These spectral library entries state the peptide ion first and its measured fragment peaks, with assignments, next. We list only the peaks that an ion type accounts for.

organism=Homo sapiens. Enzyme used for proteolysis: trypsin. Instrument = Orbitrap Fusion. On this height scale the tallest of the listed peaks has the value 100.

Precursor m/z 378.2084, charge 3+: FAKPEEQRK
112.087 [2.0] immonium R-NH3
120.081 [100.0] immonium F
129.102 [76.6] y1-H2O+
130.086 [6.6] y1-NH3+
147.113 [9.1] y1+
191.118 [6.9] a2+
199.108 [6.2] int. PE-CO
200.140 [6.7] int. AK
219.113 [2.0] b2+
226.156 [2.8] int. KP
227.103 [5.8] int. PE
303.215 [2.0] y2+
329.196 [3.0] b3-H2O+
356.148 [2.0] int. PEE
384.707 [2.7] y6-H2O++
385.201 [3.2] y6-NH3++
393.711 [33.5] y6++
431.276 [6.5] y3+
457.760 [5.7] y7++
560.319 [11.0] y4+
640.310 [2.1] int. PEEQR
671.354 [2.7] y5-H2O+
689.362 [12.0] y5+
768.404 [2.7] y6-H2O+
769.394 [6.5] y6-NH3+
786.416 [49.0] y6+
Chance of being right: 99%

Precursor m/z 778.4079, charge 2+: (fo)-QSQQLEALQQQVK
129.066 [11.2] a1+
129.102 [28.6] y1-H2O+
130.086 [18.6] y1-NH3+
147.112 [35.3] y1+
157.061 [12.2] b1+
216.099 [18.1] a2+
226.082 [37.8] b2-H2O+
244.093 [12.0] b2+
246.182 [19.7] y2+
257.125 [32.4] int. QQ
354.143 [41.3] b3-H2O+
357.214 [13.6] y3-NH3+
372.153 [26.9] b3+
374.240 [12.2] y3+
482.202 [57.3] b4-H2O+
485.278 [22.9] y4-NH3+
498.273 [7.6] int. LQQQ
500.212 [71.9] b4+
502.301 [23.5] y4+
630.360 [41.3] y5+
742.346 [18.6] b6+
743.443 [40.7] y6+
813.367 [10.1] b7+
814.482 [75.9] y7+
925.510 [10.7] y8-H2O+
943.527 [100.0] y8+
1056.612 [44.4] y9+
1167.645 [21.8] y10-NH3+
1184.668 [23.9] y10+
Chance of being right: 90%